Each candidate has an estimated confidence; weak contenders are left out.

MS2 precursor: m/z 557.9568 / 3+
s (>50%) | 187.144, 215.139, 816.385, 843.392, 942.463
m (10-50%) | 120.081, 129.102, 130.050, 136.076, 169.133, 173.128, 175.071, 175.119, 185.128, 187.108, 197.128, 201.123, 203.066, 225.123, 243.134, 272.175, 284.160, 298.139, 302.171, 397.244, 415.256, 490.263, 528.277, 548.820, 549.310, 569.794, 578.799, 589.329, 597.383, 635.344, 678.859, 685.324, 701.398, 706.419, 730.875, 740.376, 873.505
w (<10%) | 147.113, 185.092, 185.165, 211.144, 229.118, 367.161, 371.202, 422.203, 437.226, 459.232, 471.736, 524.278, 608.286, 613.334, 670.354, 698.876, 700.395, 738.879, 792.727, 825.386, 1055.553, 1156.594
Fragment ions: {"y1-H2O": 129.10, "y1": 147.11, "a2": 175.07, "b2": 203.07, "internal-SLT-H2O": 284.16, "b3-H2O": 298.14, "internal-SLT": 302.17, "y3": 371.20, "internal-ISLT": 415.26, "y8²⁺": 422.20, "y9²⁺": 471.74, "y10²⁺": 528.28, "y11-H2O²⁺": 569.79, "y11²⁺": 578.80, "y12²⁺": 635.34, "y13-NH3²⁺": 670.35, "y13²⁺": 678.86, "y6": 685.32, "y8-H2O": 825.39, "y8": 843.39, "y9": 942.46, "y10": 1055.55, "y11": 1156.59}
Best match: DSISLTIVGTQGESHK
Confidence: 0.99
Mods: none
Monoisotopic mass: 1670.8475 Da
Bonds covered: 10 of 15
Organism: Homo sapiens
Measured neutral mass: 1670.849 Da

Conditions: Species of origin: Homo sapiens. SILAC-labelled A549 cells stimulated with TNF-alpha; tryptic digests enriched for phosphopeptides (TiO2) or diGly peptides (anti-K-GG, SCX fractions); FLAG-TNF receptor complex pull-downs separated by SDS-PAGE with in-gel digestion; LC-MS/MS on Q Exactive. Experimental condition: strain: A549; material: cells; treatment: TNF-alpha; extract: FLAG-TNF receptor complex pull-down, in-gel digestion; method: SILAC labelling; fraction: 7. The digestion used trypsin. These are HCD spectra.